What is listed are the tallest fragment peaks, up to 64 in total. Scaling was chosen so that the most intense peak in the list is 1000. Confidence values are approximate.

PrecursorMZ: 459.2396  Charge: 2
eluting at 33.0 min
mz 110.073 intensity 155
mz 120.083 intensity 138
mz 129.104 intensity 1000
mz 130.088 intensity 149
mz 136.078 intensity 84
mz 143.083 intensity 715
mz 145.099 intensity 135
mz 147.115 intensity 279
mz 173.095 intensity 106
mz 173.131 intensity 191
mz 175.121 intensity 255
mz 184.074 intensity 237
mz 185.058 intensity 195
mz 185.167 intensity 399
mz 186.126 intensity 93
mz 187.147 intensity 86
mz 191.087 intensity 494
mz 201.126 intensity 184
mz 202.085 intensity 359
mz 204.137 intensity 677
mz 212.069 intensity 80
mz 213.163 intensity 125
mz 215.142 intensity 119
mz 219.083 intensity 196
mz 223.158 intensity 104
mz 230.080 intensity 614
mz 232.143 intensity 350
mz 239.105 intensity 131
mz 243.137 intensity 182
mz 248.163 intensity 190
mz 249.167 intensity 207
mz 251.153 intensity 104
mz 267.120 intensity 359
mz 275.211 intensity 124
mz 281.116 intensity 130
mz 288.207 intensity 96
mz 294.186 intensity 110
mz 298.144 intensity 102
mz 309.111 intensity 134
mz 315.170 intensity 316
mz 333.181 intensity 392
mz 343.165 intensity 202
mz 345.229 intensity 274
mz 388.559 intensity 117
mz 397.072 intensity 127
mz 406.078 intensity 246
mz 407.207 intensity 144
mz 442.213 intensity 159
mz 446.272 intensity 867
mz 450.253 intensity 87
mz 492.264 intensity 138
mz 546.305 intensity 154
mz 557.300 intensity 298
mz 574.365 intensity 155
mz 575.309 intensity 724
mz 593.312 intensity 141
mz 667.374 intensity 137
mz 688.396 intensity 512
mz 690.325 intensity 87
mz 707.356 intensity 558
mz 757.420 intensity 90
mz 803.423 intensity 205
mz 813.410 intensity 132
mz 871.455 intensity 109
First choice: NDLEIEGK
Confidence in the match: 99%
Modifications: none
Monoisotopic mass: 916.4502 Da
Share of listed intensity explained: 37%
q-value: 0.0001
Neutral mass: 916.465 Da
Fragment matches:
- 129.104: y1-H2O+
- 130.088: y1-NH3+
- 147.115: y1+
- 186.126: y2-H2O+
- 202.085: a2+
- 204.137: y2+
- 212.069: b2-H2O+
- 230.080: b2+
- 315.170: a3+
- 333.181: y3+
- 343.165: b3+
- 557.300: y5-H2O+
- 575.309: y5+
- 688.396: y6+
- 803.423: y7+

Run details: Conditions of this sample: material: bacterial cells; medium: meat simulation medium; time: exponential growth phase. The protein sample was treated with trypsin for digestion. Fragmentation by HCD; spectra measured on Q Exactive HF-X.